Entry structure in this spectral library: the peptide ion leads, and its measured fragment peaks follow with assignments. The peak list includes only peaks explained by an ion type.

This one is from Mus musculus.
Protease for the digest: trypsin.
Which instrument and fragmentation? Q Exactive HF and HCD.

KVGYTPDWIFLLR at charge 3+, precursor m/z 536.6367
120.081  49 = imm(F)
136.076  13 = imm(Y)
158.092  7 = y1-17
159.092  56 = imm(W)
175.119  33 = y1
211.145  10 = b2-17
213.087  13 = internal PD
233.165  16 = internal IF-28
261.160  13 = internal IF
271.176  12 = y2-17
288.202  18 = y2
399.168  10 = internal PDW
401.287  26 = y3
548.356  100 = y4
661.440  23 = y5
761.383  23 = b7
947.457  12 = b8
Confidence: 99%